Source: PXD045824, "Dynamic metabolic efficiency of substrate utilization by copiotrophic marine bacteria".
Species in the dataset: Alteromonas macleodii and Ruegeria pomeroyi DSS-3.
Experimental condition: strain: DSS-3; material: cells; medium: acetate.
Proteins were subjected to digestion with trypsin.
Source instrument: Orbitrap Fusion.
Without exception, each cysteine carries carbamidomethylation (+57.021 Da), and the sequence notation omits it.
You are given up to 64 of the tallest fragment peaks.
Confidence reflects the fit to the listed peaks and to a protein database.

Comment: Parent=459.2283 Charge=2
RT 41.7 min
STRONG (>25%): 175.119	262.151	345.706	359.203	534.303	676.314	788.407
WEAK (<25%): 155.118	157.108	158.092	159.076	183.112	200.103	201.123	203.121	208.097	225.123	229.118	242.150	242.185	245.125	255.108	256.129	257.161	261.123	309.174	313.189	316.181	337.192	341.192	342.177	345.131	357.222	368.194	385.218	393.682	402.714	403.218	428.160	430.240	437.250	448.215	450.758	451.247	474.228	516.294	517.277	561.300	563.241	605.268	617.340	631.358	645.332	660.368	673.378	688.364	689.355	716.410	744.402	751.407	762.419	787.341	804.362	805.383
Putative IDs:
1. IQAMDPSR [0.99]
PTMs: none
Molecular formula: C37H64N12O13S
Mass error: -1.7 ppm
Matched intensity: 47%
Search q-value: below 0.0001
Species: Ruegeria pomeroyi
Neutral mass: 916.442 Da
Residues whose order the peaks leave open: none
Peak labels:
m/z 175.119: y1
m/z 262.151: y2
m/z 359.203: y3
m/z 474.228: y4
m/z 605.268: y5
m/z 676.314: y6
m/z 804.362: y7
m/z 242.150: b2
m/z 313.189: b3
m/z 157.108: y1-H2O
m/z 158.092: y1-NH3
m/z 245.125: y2-NH3
m/z 341.192: y3-H2O
m/z 342.177: y3-NH3
m/z 787.341: y7-NH3
m/z 393.682: y7-H2O 2+
m/z 225.123: b2-NH3
m/z 200.103: int(QA)
Further peaks fit a co-eluting peptide: LDRPYVR (2+, m/z 459.76): b2 229.118, b3 385.218, y3 437.250, y4 534.303, b5 645.332, b6 744.402